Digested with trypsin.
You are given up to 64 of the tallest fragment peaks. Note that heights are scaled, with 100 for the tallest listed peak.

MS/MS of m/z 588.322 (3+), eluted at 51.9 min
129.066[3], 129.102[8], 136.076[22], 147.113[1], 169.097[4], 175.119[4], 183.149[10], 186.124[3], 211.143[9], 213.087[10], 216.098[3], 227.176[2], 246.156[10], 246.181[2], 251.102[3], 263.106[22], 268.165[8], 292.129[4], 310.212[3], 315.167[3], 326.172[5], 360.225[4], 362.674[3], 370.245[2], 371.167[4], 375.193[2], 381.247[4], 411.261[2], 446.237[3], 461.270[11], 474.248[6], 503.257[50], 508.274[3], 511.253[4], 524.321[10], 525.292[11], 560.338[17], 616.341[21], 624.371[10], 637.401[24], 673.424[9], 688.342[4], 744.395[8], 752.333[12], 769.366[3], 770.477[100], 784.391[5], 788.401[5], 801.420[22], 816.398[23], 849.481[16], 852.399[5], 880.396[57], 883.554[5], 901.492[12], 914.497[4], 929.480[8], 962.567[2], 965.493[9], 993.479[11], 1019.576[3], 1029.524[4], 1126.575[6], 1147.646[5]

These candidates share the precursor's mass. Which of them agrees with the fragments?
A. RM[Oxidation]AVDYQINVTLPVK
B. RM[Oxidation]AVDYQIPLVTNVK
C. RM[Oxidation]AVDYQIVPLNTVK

Candidate B.

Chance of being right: 0.99
Matched peaks: 129.102 = y1-H2O | 136.076 = immonium Y | 147.113 = y1 | 246.181 = y2 | 310.212 = int(PLV) | 315.167 = int(VTN) | 360.225 = y3 | 411.261 = int(PLVT) | 461.270 = y4 | 474.248 = b4 | 560.338 = y5 | 624.371 = int(PLVTNV) | 673.424 = y6 | 688.342 = b6-CH4SO | 752.333 = b6 | 770.477 = y7 | 816.398 = b7-CH4SO | 852.399 = a7 | 880.396 = b7 | 883.554 = y8 | 929.480 = b8-CH4SO | 993.479 = b8
Further peaks fit a co-eluting peptide: AGKPAVLPDLGQIGAEAR/3 at m/z 588.33, with 129.066 = b2 | 175.119 = y1 | 246.156 = y2 | 446.237 = y4 | 503.257 = y5 | 524.321 = b6 | 616.341 = y6 | 637.401 = b7 | 744.395 = y7 | 801.420 = y8 | 849.481 = b9 | 914.497 = y9 | 962.567 = b10 | 1029.524 = y10 | 1126.575 = y11 | 1147.646 = b12